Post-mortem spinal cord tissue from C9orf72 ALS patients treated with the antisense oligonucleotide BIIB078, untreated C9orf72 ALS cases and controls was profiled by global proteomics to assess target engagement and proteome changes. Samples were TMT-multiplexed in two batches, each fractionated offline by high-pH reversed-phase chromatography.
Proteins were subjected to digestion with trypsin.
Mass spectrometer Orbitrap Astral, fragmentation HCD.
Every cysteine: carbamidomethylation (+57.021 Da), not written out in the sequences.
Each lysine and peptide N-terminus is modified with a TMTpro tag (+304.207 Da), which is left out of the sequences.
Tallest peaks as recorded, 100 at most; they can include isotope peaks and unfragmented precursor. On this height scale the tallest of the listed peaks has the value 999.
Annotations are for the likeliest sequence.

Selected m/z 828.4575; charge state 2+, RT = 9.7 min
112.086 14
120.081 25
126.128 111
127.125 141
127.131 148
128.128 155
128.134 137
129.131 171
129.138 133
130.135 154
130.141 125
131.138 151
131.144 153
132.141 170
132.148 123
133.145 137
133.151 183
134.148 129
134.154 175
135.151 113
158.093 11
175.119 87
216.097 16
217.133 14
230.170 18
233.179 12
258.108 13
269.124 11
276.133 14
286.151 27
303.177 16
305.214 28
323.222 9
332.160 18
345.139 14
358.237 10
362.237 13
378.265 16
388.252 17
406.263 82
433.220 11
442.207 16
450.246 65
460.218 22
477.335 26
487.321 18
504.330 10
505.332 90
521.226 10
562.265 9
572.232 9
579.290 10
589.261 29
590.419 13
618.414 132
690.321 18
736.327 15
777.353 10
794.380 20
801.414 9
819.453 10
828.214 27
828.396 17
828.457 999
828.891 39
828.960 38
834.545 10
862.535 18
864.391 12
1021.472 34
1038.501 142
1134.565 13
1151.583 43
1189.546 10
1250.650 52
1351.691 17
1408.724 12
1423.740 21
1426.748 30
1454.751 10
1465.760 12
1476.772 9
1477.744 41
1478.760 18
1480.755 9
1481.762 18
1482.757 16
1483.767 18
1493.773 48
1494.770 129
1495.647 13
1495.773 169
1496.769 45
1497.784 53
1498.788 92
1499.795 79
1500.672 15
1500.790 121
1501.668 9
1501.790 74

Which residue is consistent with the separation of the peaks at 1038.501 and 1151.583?
For a gap of 113.082, the match is leucine or isoleucine (L/I), with residue mass 113.084.

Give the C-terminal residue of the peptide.
Arginine (R)

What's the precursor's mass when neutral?
First m/z − 1.00728, then × 2: 1654.900 Da.

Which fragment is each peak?
y1 175.119, y2 303.177, y3 450.246, y4 579.290, y6 794.380, y8 1038.501, y9 1151.583, y10 1250.650, b1 406.263, b2 505.332, b3 618.414, b5 862.535, y1-NH3 158.093, y2-NH3 286.151, y3-NH3 433.220, y4-NH3 562.265, y5-NH3 690.321, y6-NH3 777.353, y8-NH3 1021.472, y9-NH3 1134.565, b2-H2O 487.321, a1 378.265, a2 477.335, a3 590.419, a5 834.545, parent-H2O 2+ 819.453, parent 2+ 828.457, SQ internal 216.097, QE internal 258.108, FQ internal 276.133, PFS internal 332.160, SQE internal 345.139, PFSQ internal 460.218, PFSQE internal 589.261, PFSQEF internal 736.327, imm. R-NH3 112.086, imm. F 120.081, tag ion 305.214, reporter ion 126.128, reporter ion 127.125, reporter ion 127.131, reporter ion 128.128, reporter ion 128.134, reporter ion 129.131, reporter ion 129.138, reporter ion 130.135, reporter ion 130.141, reporter ion 131.138, reporter ion 131.144, reporter ion 132.141, reporter ion 132.148, reporter ion 133.145, reporter ion 133.151, reporter ion 134.148, reporter ion 134.154, reporter ion 135.151, parent 2+ isotope 828.960

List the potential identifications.
TVLPFSQEFQR
Probability: 99%

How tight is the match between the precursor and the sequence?
The expected m/z is 828.4574, making the error +0.1 ppm.